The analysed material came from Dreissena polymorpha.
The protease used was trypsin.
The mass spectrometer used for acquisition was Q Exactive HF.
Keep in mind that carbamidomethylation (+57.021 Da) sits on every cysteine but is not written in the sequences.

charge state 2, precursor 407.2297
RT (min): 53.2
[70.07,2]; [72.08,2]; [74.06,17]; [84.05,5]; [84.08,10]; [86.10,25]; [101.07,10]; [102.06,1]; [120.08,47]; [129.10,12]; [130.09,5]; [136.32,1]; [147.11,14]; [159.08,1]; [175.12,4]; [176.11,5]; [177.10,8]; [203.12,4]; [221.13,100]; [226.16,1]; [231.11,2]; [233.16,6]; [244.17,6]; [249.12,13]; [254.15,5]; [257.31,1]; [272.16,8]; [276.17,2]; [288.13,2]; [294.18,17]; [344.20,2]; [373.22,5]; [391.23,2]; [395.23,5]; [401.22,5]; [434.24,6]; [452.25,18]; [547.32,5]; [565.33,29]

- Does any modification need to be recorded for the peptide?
  Modifications to report: none.

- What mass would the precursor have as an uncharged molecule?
  Computed: 812.445 Da. Method: (m/z − 1.00728) × 2.

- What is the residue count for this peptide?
  7 residues in total.

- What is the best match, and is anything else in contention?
  TFLGTFK (99%)

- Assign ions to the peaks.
  74.06 a(1), 84.08 imm. K-17, 86.10 imm. L/I, 120.08 imm. F, 129.10 y(1)-18, 130.09 y(1)-17, 147.11 y(1), 159.08 internal GT, 221.13 a(2), 231.11 b(2)-18, 249.12 b(2), 254.15 internal LGT-18, 272.16 internal LGT, 276.17 y(2)-18, 294.18 y(2), 344.20 b(3)-18, 395.23 y(3), 401.22 b(4)-18, 434.24 y(4)-18, 452.25 y(4), 547.32 y(5)-18, 565.33 y(5)

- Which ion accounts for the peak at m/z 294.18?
  m/z 294.18 is identified as y(2), representing the last 2 residues (FK), charge 1+.

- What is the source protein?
  Transglutaminase-like domain-containing protein (DPMN_092278, A0A9D4L232), residues 733 to 739 (not unique: other genes encoding it, 1).